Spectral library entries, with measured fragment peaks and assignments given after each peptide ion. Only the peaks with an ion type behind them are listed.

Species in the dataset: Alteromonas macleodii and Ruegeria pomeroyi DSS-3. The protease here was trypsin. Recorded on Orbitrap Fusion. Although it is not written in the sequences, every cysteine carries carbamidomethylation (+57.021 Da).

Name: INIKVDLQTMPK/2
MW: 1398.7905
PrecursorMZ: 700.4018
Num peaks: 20
200.139 18 a2
211.107 12 b2-NH3
226.155 18 y2-H2O
228.134 100 b2
242.149 7 internal LQ
242.186 13 internal IK
244.165 89 y2
341.218 11 b3
343.198 6 internal KVD
375.205 12 y3
476.254 8 y4
530.298 14 y9++
568.381 10 b5
586.841 6 y10++
643.860 11 y11++
717.395 13 y6
832.422 26 y7
931.490 45 y8
1059.585 35 y9
1172.669 11 y10
How sure: near certain, 99%

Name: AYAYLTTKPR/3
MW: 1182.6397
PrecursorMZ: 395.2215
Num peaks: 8
158.092 20 y1-NH3
175.119 100 y1
207.113 77 a2
235.107 29 b2
272.172 14 y2
501.313 21 y4
602.361 46 y5
715.445 32 y6
How sure: near certain, 99%

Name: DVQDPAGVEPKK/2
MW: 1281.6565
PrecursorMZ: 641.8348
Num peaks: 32
169.097 7 internal PA
187.108 89 a2
215.102 28 b2
216.098 4 internal QD-CO
226.120 4 internal PAG
226.154 20 internal PK
228.135 2 internal VQ
244.092 43 internal QD
275.207 5 y2
325.187 3 internal PAGV
341.144 3 internal QDP
343.161 13 b3
354.250 3 y3-H2O
355.196 3 internal EPK
372.260 45 y3
413.245 15 y8++
440.214 2 internal VQDP
441.161 2 b4-NH3
454.229 15 internal PAGVE
458.187 7 b4
483.292 11 y4-H2O
501.301 11 y4
525.782 11 y10-H2O++
600.367 2 y5
657.391 13 y6
728.430 7 y7
807.474 4 y8-H2O
825.482 100 y8
940.510 26 y9
1050.556 2 y10-H2O
1051.542 12 y10-NH3
1068.565 10 y10
How sure: near certain, 99%

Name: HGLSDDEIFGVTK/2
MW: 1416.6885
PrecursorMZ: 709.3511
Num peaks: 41
157.097 5 internal GV
167.093 16 a2
173.128 9 internal LS-CO
195.087 100 b2
201.123 11 internal LS
205.097 7 internal FG
230.150 23 y2-H2O
240.134 5 internal GLS-H2O
248.160 83 y2
258.144 12 internal GLS
290.161 42 b3-H2O
308.171 30 b3
316.148 6 internal LSD
347.228 9 y3
377.191 7 b4-H2O
395.203 5 b4
404.250 51 y4
447.136 7 internal SDDE
510.230 12 b5
551.318 37 y5
607.245 8 b6-H2O
625.257 18 b6
664.402 9 y6
700.347 16 parent-H2O++
726.303 6 a7
736.288 12 b7-H2O
754.299 49 b7
793.446 9 y7
839.388 15 a8
849.375 11 b8-H2O
867.383 48 b8
908.473 10 y8
1014.450 15 b9
1023.495 7 y9
1053.462 8 b10-H2O
1071.473 41 b10
1110.531 26 y10
1142.547 11 a11
1170.542 21 b11
1223.613 20 y11
1280.635 44 y12
How sure: near certain, 99%

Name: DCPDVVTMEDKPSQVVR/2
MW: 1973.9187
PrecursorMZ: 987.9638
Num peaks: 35
175.119 35 y1
213.086 37 internal PD
248.070 11 a2
274.186 4 y2
276.064 57 b2
312.155 53 internal PDV
373.118 5 b3
373.254 4 y3
411.224 19 internal PDVV
470.133 3 b4-H2O
488.144 24 b4
512.268 4 internal PDVVT
559.218 11 a5
587.211 35 b5
645.319 6 y11++
685.398 59 y6
686.276 9 b6
694.859 11 y12++
744.391 12 y13++
769.321 4 b7-H2O
787.326 6 b7
813.491 68 y7
850.434 53 y15++
928.518 23 y8
930.453 18 y16++
978.965 4 parent-H2O++
979.453 10 parent-NH3++
1040.547 4 y9-NH3
1057.564 37 y9
1188.600 31 y10
1271.636 4 y11-H2O
1289.651 100 y11
1388.715 68 y12
1487.773 11 y13
1602.802 4 y14
How sure: near certain, 99%

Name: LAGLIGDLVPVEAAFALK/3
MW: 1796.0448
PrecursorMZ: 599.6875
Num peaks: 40
157.133 13 a2
169.133 77 internal VP-CO
185.128 15 b2
197.128 41 internal VP
219.112 7 internal AF
242.149 34 b3
260.196 13 y2
272.123 7 internal EAA
284.196 7 internal GLI
286.139 27 internal IGD
290.149 13 internal AAF
310.211 8 internal LVP
326.170 31 internal PVE
327.238 28 a4
331.233 17 y3
355.233 32 b4
361.186 9 internal AAFA
385.206 8 internal GDLV
397.208 20 internal PVEA
399.223 11 internal LIGD
419.192 5 internal EAAF
440.321 9 a5
468.244 17 internal PVEAA
468.316 14 b5
473.274 56 y9++
478.301 19 y4
549.338 16 y5
612.370 10 a7
615.311 16 internal PVEAAF
620.375 25 y6
622.355 15 b7-H2O
640.365 52 b7
725.453 9 a8
731.407 8 y7-H2O
735.438 7 b8-H2O
749.417 73 y7
753.448 18 b8
848.484 32 y8
852.517 6 b9
945.537 100 y9
How sure: near certain, 99%